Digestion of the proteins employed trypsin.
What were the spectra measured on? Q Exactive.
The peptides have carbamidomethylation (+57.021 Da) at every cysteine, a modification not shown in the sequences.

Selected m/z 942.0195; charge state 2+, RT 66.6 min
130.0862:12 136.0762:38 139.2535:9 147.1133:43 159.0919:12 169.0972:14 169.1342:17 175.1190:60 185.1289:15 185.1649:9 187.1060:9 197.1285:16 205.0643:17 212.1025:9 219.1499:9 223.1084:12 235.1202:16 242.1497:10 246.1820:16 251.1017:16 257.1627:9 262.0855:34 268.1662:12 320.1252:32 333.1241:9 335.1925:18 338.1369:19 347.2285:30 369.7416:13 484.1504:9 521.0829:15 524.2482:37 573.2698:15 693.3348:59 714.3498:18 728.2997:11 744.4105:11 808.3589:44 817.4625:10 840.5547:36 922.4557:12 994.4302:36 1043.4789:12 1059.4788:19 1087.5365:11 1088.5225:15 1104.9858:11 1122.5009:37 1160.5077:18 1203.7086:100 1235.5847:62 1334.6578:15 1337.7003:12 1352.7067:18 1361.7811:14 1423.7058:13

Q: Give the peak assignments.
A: 147.1133 -> y1 +K, 246.1820 -> y2 +V, 347.2285 -> y3 +T, 840.5547 -> y8, 1203.7086 -> y11 +PHE, 1361.7811 -> y13 +SA, 251.1017 -> b2 +SY, 338.1369 -> b3 +S, 1043.4789 -> b10, 1352.7067 -> b13 +PLV, 1423.7058 -> b14 +A, 130.0862 -> y1-17, 320.1252 -> b3-18, 1122.5009 -> b11-18, 1235.5847 -> b12-18, 1334.6578 -> b13-18, 223.1084 -> a2, 169.0972 -> int(AP), 185.1289 -> int(LA), 235.1202 -> int(PH), 136.0762 -> imm(Y)

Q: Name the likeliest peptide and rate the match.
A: SYSLASAPHEPLVAITVK
Estimated confidence: 99%

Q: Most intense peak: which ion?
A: m/z 1203.7086 is assigned as y11, that is, the last 11 residues (PHEPLVAITVK), charge 1+.